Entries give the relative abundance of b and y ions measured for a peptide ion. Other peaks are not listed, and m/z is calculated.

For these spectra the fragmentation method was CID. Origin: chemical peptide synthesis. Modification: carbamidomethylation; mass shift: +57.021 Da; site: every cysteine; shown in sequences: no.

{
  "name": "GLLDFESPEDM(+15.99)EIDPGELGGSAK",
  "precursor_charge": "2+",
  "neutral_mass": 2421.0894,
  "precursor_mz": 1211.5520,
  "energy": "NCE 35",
  "productMz": [362.203,399.224,419.225,522.272,532.309,546.292,660.311,661.352,675.335,718.373,762.367,782.346,815.426,830.872,859.420,874.388,930.453,938.909,988.462,1012.444,1043.537,1069.957,1103.489,1126.499,1172.579,1250.525,1319.615,1379.567,1434.642,1492.651,1563.684,1607.678,1660.737,1704.731,1747.769,1761.752,1876.812,1890.795],
  "y": [0.5,0.6,4.9,0.1,7.6,1.2,0.3,1.3,5.1,2.5,7.3,0.5,100.0,5.8,0.8,5.0,39.0,0.3,3.2,7.4,7.1,1.0,6.0,2.4,6.5,2.2,8.3,4.3,6.0,17.5,1.7,45.7,35.5,0.5,22.4,0.4,3.1,3.3],
  "annotation": ["y4","b4","y5","y11 2+","y6","b5","y13 2+","y7","b6","y8","b7","y15 2+","y9","y16 2+","b8","y17 2+","y10","y18 2+","b9","y19 2+","y11","y20 2+","b10","y21 2+","y12","b11","y13","b12","y14","b13","y15","b14","y16","b15","y17","b16","y18","b17"]
}

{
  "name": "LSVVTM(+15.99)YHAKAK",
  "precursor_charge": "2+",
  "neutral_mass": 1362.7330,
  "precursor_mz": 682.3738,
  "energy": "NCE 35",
  "productMz": [201.123,218.150,300.192,346.245,359.206,399.260,417.282,474.236,483.247,500.308,532.781,554.341,582.316,609.321,625.832,647.343,717.404,810.407,864.440,947.466,965.487,1018.503,1064.556,1146.598,1163.624,1217.635,1250.656],
  "y": [3.5,10.0,17.2,11.3,6.1,15.7,24.9,11.0,21.7,25.6,70.6,40.0,96.3,59.9,38.8,18.4,37.2,9.0,29.9,31.7,100.0,29.4,30.2,29.0,7.6,33.9,0.8],
  "annotation": ["b2","y2","b3","y3","y6 2+","b4","y4","b8 2+","y8 2+","b5","y9 2+","y5","y10 2+","b11 2+","y11 2+","b6","y6","b7","y7","b8","y8","b9","y9","b10","y10","b11","y11"]
}

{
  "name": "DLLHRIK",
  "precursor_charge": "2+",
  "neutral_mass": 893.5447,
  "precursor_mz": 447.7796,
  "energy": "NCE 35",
  "productMz": [147.113,229.118,240.134,260.197,277.182,318.185,333.724,342.202,374.727,390.266,416.298,479.261,553.357,635.362,666.441,748.446,779.525],
  "y": [24.0,39.3,3.1,12.0,31.6,8.8,58.4,14.6,14.2,91.0,42.4,9.5,100.0,17.0,42.6,28.2,0.8],
  "annotation": ["y1","b2","b4 2+","y2","y4 2+","b5 2+","y5 2+","b3","b6 2+","y6 2+","y3","b4","y4","b5","y5","b6","y6"]
}

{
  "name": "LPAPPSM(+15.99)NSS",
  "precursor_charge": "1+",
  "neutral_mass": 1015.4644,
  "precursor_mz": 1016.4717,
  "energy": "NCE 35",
  "productMz": [307.125,379.234,454.160,476.287,541.192,563.319,638.245,710.354,735.298,806.335,824.397,903.388,911.429],
  "y": [0.1,0.2,0.3,0.4,0.1,1.4,7.5,2.1,100.0,13.3,3.1,2.7,6.1],
  "annotation": ["y3","b4","y4","b5","y5","b6","y6","b7","y7","y8","b8","y9","b9"]
}

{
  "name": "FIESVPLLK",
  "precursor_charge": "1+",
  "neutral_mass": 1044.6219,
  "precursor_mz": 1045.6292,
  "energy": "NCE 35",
  "productMz": [373.281,390.202,470.334,477.234,569.402,576.303,656.434,673.356,785.477,786.440,898.561,899.524],
  "y": [1.1,2.4,100.0,2.1,3.5,2.9,12.8,0.6,6.3,1.5,0.7,2.1],
  "annotation": ["y3","b3","y4","b4","y5","b5","y6","b6","y7","b7","y8","b8"]
}

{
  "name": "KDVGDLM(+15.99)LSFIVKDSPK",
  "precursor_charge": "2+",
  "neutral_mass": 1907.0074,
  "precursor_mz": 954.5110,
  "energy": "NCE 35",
  "productMz": [331.198,343.198,400.219,444.728,446.225,467.274,488.244,515.246,561.779,567.332,574.320,618.321,628.330,640.850,667.855,673.388,697.392,775.365,783.416,786.472,789.416,832.932,832.950,881.458,888.450,890.464,933.540,975.482,1020.572,1122.550,1133.656,1235.634,1280.692,1334.702,1393.776,1462.797,1508.803,1565.824,1577.824,1664.856,1664.893,1761.909,1779.920],
  "y": [21.5,6.6,2.4,0.8,12.6,1.9,4.0,36.3,1.5,1.7,21.2,2.9,14.7,3.8,1.3,24.6,6.3,8.4,13.2,16.1,10.8,100.0,100.0,22.5,17.8,85.0,23.7,5.2,50.1,8.4,29.9,21.3,23.2,20.6,49.4,7.9,5.4,9.1,30.7,12.4,12.4,0.8,1.2],
  "annotation": ["y3","b3","b4","b8 2+","y4","y8 2+","b9 2+","b5","b10 2+","y10 2+","y5","b11 2+","b6","y11 2+","b12 2+","y6","y12 2+","b7","y14 2+","y7","b14 2+","b15 2+","y15 2+","b16 2+","b8","y16 2+","y8","b9","y9","b10","y10","b11","y11","b12","y12","b13","y13","y14","b14","b15","y15","b16","y16"]
}

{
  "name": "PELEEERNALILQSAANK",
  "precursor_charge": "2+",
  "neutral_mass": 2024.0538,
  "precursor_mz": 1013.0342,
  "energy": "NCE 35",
  "productMz": [332.193,340.187,403.230,469.229,479.290,490.262,534.751,591.293,598.272,618.321,647.836,704.378,714.402,727.314,731.405,768.407,778.923,811.923,843.444,844.489,847.441,883.416,899.987,939.981,957.573,964.508,997.458,1028.610,1068.496,1142.653,1181.580,1294.664,1298.754,1407.748,1427.797,1535.806,1556.839,1622.838,1685.882,1693.875,1764.913,1928.008],
  "y": [7.4,3.3,8.8,4.8,0.8,14.2,9.1,9.0,4.5,15.4,8.9,3.0,10.8,6.2,56.8,5.9,13.0,6.1,7.0,24.3,4.1,16.2,28.9,17.3,16.4,4.0,12.4,4.5,18.7,7.6,50.7,100.0,9.7,36.5,11.0,26.2,2.8,6.9,1.3,12.2,8.7,0.3],
  "annotation": ["y3","b3","y4","b4","y9 2+","y5","b9 2+","b10 2+","b5","y6","b11 2+","b12 2+","y13 2+","b6","y7","b13 2+","y14 2+","b14 2+","y15 2+","y8","b15 2+","b7","y16 2+","b17 2+","y9","y17 2+","b8","y10","b9","y11","b10","b11","y12","b12","y13","b13","y14","b14","y15","b15","b16","y17"]
}

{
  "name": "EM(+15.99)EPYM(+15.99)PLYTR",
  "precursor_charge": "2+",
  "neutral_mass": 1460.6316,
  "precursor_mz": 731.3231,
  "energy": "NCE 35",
  "productMz": [276.167,277.085,325.187,398.705,406.128,439.230,480.236,503.181,528.763,552.314,593.284,649.367,666.802,796.402,813.279,910.332,959.466,1023.416,1056.518,1185.561,1186.479,1287.527,1332.596],
  "y": [11.8,2.5,0.3,0.4,3.1,22.9,0.8,0.4,39.3,1.5,4.3,100.0,1.7,25.5,7.3,0.3,3.6,2.6,26.9,7.5,7.4,0.8,0.1],
  "annotation": ["y2","b2","y5 2+","y6 2+","b3","y3","y7 2+","b4","y8 2+","y4","y9 2+","y5","y10 2+","y6","b6","b7","y7","b8","y8","y9","b9","b10","y10"]
}

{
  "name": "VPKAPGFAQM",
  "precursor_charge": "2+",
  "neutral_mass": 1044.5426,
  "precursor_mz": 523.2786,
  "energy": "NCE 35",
  "productMz": [150.058,197.128,247.160,278.117,325.223,349.154,349.205,384.724,396.261,425.218,448.753,473.744,493.313,496.222,550.335,553.244,650.297,697.403,721.334,768.440,849.429,896.499,946.482],
  "y": [0.6,3.0,0.2,3.8,5.2,4.0,4.0,3.3,13.5,0.8,36.0,100.0,1.5,2.1,1.1,0.9,18.2,8.6,9.5,11.4,12.3,5.6,5.4],
  "annotation": ["y1","b2","b5 2+","y2","b3","y3","b7 2+","b8 2+","b4","y8 2+","b9 2+","y9 2+","b5","y4","b6","y5","y6","b7","y7","b8","y8","b9","y9"]
}